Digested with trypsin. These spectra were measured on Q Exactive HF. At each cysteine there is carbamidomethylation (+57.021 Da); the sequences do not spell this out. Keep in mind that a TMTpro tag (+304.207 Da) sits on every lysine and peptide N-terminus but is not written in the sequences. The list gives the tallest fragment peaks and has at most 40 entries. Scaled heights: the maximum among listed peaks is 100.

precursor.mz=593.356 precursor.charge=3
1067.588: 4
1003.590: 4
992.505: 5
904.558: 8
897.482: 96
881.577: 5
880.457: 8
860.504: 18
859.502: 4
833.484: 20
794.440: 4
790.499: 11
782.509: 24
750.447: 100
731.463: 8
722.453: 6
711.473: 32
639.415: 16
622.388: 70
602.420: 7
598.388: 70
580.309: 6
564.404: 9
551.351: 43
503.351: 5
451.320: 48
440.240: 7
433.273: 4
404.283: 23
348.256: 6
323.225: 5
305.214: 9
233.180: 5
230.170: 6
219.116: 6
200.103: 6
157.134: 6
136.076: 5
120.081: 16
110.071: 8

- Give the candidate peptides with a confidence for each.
  VFAQM[Oxidation]VAIFK [99%]

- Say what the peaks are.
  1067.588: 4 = b7
1003.590: 4 = b7-CH4SO
992.505: 5 = n/a
904.558: 8 = n/a
897.482: 96 = b5
881.577: 5 = y5
880.457: 8 = b5-NH3
860.504: 18 = n/a
859.502: 4 = n/a
833.484: 20 = b5-CH4SO
794.440: 4 = n/a
790.499: 11 = n/a
782.509: 24 = y4
750.447: 100 = b4
731.463: 8 = n/a
722.453: 6 = a4
711.473: 32 = y3
639.415: 16 = n/a
622.388: 70 = b3
602.420: 7 = n/a
598.388: 70 = y2
580.309: 6 = n/a
564.404: 9 = n/a
551.351: 43 = b2
503.351: 5 = n/a
451.320: 48 = y1
440.240: 7 = n/a
433.273: 4 = n/a
404.283: 23 = b1
348.256: 6 = n/a
323.225: 5 = n/a
305.214: 9 = tag ion
233.180: 5 = n/a
230.170: 6 = n/a
219.116: 6 = n/a
200.103: 6 = int. AQ
157.134: 6 = n/a
136.076: 5 = n/a
120.081: 16 = imm F
110.071: 8 = n/a

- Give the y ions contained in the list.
  y1, y2, y3, y4 and y5.

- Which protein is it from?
  Synapsin-2 (Syn2, Q63537), residues 229 to 238.